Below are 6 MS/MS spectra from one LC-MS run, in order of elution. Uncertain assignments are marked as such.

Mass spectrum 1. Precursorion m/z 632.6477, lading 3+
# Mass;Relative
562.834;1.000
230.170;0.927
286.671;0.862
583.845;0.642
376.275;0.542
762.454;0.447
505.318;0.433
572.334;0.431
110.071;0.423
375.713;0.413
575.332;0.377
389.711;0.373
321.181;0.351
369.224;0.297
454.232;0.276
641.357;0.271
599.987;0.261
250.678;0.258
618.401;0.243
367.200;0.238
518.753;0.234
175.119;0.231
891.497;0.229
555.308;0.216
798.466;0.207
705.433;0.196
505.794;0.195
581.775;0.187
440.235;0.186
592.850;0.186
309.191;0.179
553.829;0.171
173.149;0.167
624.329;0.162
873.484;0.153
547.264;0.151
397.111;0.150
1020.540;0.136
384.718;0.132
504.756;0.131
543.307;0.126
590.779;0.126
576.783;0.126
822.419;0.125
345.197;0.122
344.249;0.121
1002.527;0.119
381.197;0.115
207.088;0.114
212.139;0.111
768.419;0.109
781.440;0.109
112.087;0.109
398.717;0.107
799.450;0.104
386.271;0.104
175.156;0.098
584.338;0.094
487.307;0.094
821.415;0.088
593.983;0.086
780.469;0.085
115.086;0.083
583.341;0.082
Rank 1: [TMT6plex]-RADS[Phospho]HEEGSLEK[TMT6plex]
Est. probability: 99%
What each peak is:
- 230.170: tag ion
- 286.671: b(3) 2+
- 376.275: y(1)
- 762.454: y(5)
- 505.318: y(2)
- 572.334: b(3)
- 110.071: immonium H
- 389.711: b(5)-H3PO4 2+
- 321.181: b(4)-H3PO4 2+
- 454.232: b(6)-H3PO4 2+
- 641.357: b(4)-H3PO4
- 599.987: prec-H3PO4 3+
- 618.401: y(3)
- 518.753: b(7)-H3PO4 2+
- 891.497: y(6)
- 555.308: b(3)-NH3
- 705.433: y(4)
- 873.484: y(6)-H2O
- 547.264: b(8)-H3PO4 2+
- 1020.540: y(7)
- 590.779: b(9)-H3PO4 2+
- 1002.527: y(7)-H2O
- 112.087: immonium R-NH3
- 386.271: b(1)
- 487.307: y(2)-H2O

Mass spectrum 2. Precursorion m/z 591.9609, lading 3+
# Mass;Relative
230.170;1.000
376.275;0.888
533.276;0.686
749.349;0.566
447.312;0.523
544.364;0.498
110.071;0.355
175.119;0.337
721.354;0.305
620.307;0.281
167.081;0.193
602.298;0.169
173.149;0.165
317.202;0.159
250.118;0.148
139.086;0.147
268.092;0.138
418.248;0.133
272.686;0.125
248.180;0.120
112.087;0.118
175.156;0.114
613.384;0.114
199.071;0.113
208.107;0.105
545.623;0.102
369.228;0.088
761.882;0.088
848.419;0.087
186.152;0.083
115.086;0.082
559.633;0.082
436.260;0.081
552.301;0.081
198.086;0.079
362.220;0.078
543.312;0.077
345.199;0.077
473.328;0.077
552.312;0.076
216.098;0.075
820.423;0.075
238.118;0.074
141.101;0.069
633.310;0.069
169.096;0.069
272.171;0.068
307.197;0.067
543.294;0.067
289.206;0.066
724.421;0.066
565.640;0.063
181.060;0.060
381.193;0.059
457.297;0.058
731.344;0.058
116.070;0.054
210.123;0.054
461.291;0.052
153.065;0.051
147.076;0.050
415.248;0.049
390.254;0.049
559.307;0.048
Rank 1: [TMT6plex]-STDSEVSQS[Phospho]PAK[TMT6plex]
Est. probability: 90%
Competing matches: [TMT6plex]-STDSEVS[Phospho]QSPAK[TMT6plex] - 5%
What each peak is, taking the likeliest candidate:
- 230.170: tag ion
- 376.275: y(1)
- 533.276: b(3)
- 749.349: b(5)
- 447.312: y(2)
- 544.364: y(3)
- 721.354: a(5)
- 620.307: b(4)
- 602.298: b(4)-H2O
- 317.202: b(1)
- 418.248: b(2)
- 272.686: y(3) 2+
- 613.384: y(4)-H3PO4
- 848.419: b(6)
- 198.086: SQ-H2O internal
- 216.098: SQ internal
- 820.423: a(6)
- 141.101: PA-CO internal
- 169.096: PA internal
- 307.197: y(4)-H3PO4 2+
- 289.206: a(1)
- 731.344: b(5)-H2O
- 390.254: a(2)

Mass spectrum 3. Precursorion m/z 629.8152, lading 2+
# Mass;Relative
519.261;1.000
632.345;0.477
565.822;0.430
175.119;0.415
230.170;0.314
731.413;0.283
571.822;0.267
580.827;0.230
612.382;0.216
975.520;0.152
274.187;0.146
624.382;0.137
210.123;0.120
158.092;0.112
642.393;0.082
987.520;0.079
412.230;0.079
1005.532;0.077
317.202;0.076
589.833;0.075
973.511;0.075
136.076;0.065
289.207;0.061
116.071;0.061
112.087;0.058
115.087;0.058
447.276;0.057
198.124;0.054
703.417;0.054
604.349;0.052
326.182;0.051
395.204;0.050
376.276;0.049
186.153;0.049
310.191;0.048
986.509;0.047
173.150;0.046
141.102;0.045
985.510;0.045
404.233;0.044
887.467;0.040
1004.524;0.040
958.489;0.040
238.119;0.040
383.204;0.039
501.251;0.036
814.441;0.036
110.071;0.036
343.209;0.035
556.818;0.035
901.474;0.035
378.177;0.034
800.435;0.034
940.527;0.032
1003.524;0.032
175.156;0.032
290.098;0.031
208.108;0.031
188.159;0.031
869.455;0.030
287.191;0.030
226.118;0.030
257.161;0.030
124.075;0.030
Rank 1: [TMT6plex]-SSDIVSS[Phospho]VR
Est. probability: 80%
Competing matches: [TMT6plex]-SSDIVS[Phospho]SVR - 15%
What each peak is, taking the likeliest candidate:
- 519.261: b(3)
- 632.345: b(4)
- 175.119: y(1)
- 230.170: tag ion
- 731.413: b(5)
- 580.827: prec-H3PO4 2+
- 274.187: y(2)
- 158.092: y(1)-NH3
- 642.393: y(6)-H3PO4
- 317.202: b(1)
- 289.207: a(1)
- 112.087: immonium R-NH3
- 703.417: a(5)
- 604.349: a(4)
- 404.233: b(2)
- 887.467: b(7)-H3PO4
- 501.251: b(3)-H2O
- 343.209: y(3)-H3PO4
- 800.435: b(6)-H2O
- 257.161: y(2)-NH3

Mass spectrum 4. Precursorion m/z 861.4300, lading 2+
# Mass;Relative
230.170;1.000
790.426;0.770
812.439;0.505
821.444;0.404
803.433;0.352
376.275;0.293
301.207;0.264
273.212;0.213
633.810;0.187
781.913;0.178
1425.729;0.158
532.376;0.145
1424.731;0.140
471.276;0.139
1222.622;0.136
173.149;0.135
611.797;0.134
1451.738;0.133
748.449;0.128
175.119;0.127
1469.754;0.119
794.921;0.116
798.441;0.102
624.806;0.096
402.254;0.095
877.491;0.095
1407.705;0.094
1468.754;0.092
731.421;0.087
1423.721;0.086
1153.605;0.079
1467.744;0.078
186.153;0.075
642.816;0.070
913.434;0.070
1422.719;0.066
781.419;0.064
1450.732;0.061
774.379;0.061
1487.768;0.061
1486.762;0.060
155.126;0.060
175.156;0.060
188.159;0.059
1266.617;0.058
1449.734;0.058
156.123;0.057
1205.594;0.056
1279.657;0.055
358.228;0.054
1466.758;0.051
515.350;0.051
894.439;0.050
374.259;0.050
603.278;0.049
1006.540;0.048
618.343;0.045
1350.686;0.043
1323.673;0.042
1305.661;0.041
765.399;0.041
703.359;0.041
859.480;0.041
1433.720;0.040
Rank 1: [TMT6plex]-ATS[Phospho]FEESERK[TMT6plex]
Est. probability: 99%
What each peak is:
- 230.170: tag ion
- 812.439: prec-H3PO4 2+
- 376.275: y(1)
- 301.207: b(1)
- 273.212: a(1)
- 532.376: y(2)
- 471.276: b(3)-H3PO4
- 1222.622: y(8)-H3PO4
- 748.449: y(4)
- 624.806: b(9)-H3PO4 2+
- 402.254: b(2)
- 877.491: y(5)
- 731.421: y(4)-NH3
- 1153.605: y(7)
- 515.350: y(2)-NH3
- 374.259: a(2)
- 1006.540: y(6)
- 618.343: b(4)-H3PO4
- 1323.673: y(9)-H3PO4
- 859.480: y(5)-H2O

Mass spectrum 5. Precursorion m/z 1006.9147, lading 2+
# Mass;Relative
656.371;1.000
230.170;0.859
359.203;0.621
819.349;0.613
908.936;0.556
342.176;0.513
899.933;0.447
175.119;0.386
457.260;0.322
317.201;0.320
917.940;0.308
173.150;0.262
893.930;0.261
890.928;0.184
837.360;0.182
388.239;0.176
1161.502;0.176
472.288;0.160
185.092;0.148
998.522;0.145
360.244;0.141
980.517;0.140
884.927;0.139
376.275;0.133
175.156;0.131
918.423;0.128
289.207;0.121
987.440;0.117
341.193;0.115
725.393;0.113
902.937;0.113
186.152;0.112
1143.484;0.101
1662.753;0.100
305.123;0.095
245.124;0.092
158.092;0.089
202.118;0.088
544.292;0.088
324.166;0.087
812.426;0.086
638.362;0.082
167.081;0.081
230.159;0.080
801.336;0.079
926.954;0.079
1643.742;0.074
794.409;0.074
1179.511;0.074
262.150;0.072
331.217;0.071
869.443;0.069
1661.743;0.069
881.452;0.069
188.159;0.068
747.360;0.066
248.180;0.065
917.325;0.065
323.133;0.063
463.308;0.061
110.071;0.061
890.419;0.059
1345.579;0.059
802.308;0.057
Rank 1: [TMT6plex]-SAS[Phospho]SC[Carbamidomethyl]DVSSS[Phospho]PSLPSR
Est. probability: 70%
Competing matches: [TMT6plex]-SASS[Phospho]C[Carbamidomethyl]DVSSS[Phospho]PSLPSR - 15%; [TMT6plex]-SAS[Phospho]SC[Carbamidomethyl]DVSSSPS[Phospho]LPSR - 5%
What each peak is, taking the likeliest candidate:
- 656.371: y(6)
- 230.170: tag ion
- 359.203: y(3)
- 819.349: b(6)-H3PO4
- 342.176: y(3)-NH3
- 175.119: y(1)
- 457.260: b(3)-H3PO4
- 317.201: b(1)
- 388.239: b(2)
- 472.288: y(4)
- 185.092: PS internal
- 998.522: y(10)-H3PO4
- 360.244: a(2)
- 918.423: b(7)-H3PO4
- 289.207: a(1)
- 341.193: y(3)-H2O
- 725.393: y(7)-H3PO4
- 245.124: y(2)-NH3
- 158.092: y(1)-NH3
- 544.292: b(4)-H3PO4
- 812.426: y(8)-H3PO4
- 638.362: y(6)-H2O
- 167.081: PS-H2O internal
- 262.150: y(2)
- 917.325: b(6)

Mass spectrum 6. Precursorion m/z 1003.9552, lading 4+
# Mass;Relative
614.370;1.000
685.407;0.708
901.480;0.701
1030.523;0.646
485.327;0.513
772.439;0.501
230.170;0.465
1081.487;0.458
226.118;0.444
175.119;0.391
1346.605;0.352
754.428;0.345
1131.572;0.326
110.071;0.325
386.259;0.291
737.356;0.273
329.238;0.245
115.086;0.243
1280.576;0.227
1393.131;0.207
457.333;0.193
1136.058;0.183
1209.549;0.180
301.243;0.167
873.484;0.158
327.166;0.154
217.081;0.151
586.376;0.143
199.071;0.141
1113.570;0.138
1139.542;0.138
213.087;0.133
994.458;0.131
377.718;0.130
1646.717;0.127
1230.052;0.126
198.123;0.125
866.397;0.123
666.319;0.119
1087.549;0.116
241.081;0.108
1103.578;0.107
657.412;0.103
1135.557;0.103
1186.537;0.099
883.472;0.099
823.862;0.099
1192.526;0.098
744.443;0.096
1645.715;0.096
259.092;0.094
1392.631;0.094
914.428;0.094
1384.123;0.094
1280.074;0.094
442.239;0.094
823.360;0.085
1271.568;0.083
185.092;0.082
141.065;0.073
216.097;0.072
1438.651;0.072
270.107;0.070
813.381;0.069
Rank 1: [TMT6plex]-VGVEASEETPQTSSSSARPGT[Phospho]PSDHQSQEASQFER
Est. probability: 25%
Competing matches: [TMT6plex]-VGVEASEETPQTS[Phospho]SSSARPGTPSDHQSQEASQFER - 15%; [TMT6plex]-VGVEASEETPQTSS[Phospho]SSARPGTPSDHQSQEASQFER - 15%; [TMT6plex]-VGVEASEETPQTSSS[Phospho]SARPGTPSDHQSQEASQFER - 15%
What each peak is, taking the likeliest candidate:
- 614.370: b(4)
- 685.407: b(5)
- 901.480: b(7)
- 1030.523: b(8)
- 485.327: b(3)
- 772.439: b(6)
- 230.170: tag ion
- 1081.487: y(9)
- 226.118: y(3) 2+
- 175.119: y(1)
- 1346.605: y(11)
- 754.428: b(6)-H2O
- 1131.572: b(9)
- 110.071: immonium H
- 386.259: b(2)
- 737.356: y(6)
- 329.238: b(1)
- 1280.576: y(24)-H3PO4 2+ 13C
- 1393.131: y(26)-H3PO4 2+ 13C
- 457.333: a(3)
- 1136.058: b(21)-H3PO4 2+ 13C
- 1209.549: y(10)
- 301.243: a(1)
- 873.484: a(7)
- 327.166: TPQ internal
- 217.081: SE internal
- 586.376: a(4)
- 199.071: SE-H2O internal
- 1113.570: b(9)-H2O
- 994.458: y(8)
- 1646.717: y(14) 13C
- 866.397: y(7)
- 666.319: y(5)
- 241.081: EE-H2O internal
- 1103.578: a(9)
- 657.412: a(5)
- 1135.557: b(21)-H3PO4 2+
- 883.472: b(7)-H2O
- 823.862: y(14) 2+ 13C
- 1192.526: y(10)-NH3
- 744.443: a(6)
- 1645.715: y(14)
- 259.092: EE internal
- 1392.631: y(26)-H3PO4 2+
- 1280.074: y(24)-H3PO4 2+
- 823.360: y(14) 2+
- 185.092: PS internal
- 216.097: QS internal

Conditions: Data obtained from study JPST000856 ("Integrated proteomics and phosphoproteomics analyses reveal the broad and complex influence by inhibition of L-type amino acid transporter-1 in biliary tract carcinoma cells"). The biological source of the sample is Homo sapiens. Sample details: strain: KKU-055; material: biliary tract cancer cells; extract: IMAC phosphopeptide enrichment. The proteins had been digested by trypsin. Acquired on Q Exactive.